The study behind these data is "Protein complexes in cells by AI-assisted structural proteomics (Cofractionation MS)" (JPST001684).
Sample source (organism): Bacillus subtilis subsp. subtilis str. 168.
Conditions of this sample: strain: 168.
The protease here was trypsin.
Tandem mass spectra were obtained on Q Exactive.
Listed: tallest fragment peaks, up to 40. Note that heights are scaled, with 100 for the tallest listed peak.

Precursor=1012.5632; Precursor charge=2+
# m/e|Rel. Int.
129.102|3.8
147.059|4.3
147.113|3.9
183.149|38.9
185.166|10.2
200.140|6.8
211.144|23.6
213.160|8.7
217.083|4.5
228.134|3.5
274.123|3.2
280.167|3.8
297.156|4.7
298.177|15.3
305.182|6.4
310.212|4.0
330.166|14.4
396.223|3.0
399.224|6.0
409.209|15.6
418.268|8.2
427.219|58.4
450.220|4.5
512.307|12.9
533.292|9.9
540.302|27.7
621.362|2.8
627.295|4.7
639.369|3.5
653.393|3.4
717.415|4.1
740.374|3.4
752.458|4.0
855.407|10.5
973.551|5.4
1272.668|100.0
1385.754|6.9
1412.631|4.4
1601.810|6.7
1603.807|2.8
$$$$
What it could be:
#1 IVPISEIPSDLE[+14.0157]AIDIGTK, 85%
PTMs: methylation on E12; Formula: C91H154N20O31; Mass error: +1.5 ppm; Explained intensity: 68%; Bonds covered: 11 of 18; Neutral mass: 2023.112 Da
Peak labels: 147.113 is y1, 305.182 is y3, 418.268 is y4, 533.292 is y5, 717.415 is y7, 973.551 is y9, 1272.668 is y12, 1385.754 is y13, 1601.810 is y15, 213.160 is b2, 310.212 is b3, 639.369 is b6, 752.458 is b7, 129.102 is y1-H2O, 621.362 is b6-H2O, 185.166 is a2, 280.167 is int(PIS-H2O), 298.177 is int(PIS), 330.166 is int(ISE), 399.224 is int(IDIG), 427.219 is int(PISE), 540.302 is int(PISEI), 627.295 is int(PSDLE[+14.0157]A)